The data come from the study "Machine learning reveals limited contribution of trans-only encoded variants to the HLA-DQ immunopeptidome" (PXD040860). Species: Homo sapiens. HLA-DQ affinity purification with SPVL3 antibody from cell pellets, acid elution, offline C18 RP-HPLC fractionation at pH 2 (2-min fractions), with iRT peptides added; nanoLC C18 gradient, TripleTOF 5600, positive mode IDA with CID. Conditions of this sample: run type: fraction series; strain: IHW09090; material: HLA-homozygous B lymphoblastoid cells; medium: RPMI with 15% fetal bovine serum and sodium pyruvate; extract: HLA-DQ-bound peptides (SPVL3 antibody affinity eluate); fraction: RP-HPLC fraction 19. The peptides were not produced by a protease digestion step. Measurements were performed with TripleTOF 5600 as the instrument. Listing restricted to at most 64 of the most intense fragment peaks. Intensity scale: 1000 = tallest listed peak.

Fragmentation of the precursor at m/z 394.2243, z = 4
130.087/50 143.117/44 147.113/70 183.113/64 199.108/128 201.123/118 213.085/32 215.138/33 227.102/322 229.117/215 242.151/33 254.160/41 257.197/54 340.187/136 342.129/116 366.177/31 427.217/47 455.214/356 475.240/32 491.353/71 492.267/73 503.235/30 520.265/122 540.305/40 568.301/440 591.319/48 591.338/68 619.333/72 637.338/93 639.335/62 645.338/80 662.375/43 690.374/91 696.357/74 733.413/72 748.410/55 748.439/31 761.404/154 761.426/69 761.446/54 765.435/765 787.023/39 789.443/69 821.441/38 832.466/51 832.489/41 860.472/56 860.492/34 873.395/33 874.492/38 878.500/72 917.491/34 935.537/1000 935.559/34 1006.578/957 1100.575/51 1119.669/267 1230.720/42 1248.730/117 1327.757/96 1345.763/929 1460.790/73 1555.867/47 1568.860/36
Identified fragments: y(1) +K = 147.113; y(6) = 765.435; y(8) +GI = 935.537; y(9) +A = 1006.578; y(10) +L = 1119.669; y(12) +PE = 1345.763; y(13) +D = 1460.790; b(2) +LD = 229.117; b(4) +PE = 455.214; b(5) +L = 568.301; b(6) +A = 639.335; b(7) +G = 696.357; y(1)-17 = 130.087; y(6)-17 = 748.410; y(12)-18 = 1327.757; a(2) = 201.123; a(4) = 427.217; a(5) = 540.305; internal PE-28 = 199.108; internal DP = 213.085; internal PE = 227.102; internal LAG = 242.151; internal PR = 254.160; internal PEL = 340.187; internal DPE = 342.129; internal EHV = 366.177; internal PREH = 520.265; internal PREHV = 619.333
Sequence: LDPELAGIPREHVK
Assignment confidence: very high
Modifications: none; Elemental formula: C70H116N20O21; Mass error: +3.6 ppm; Cleavages seen: 8 of 13; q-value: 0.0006; Protein's organism: Homo sapiens; Neutral mass: 1572.868 Da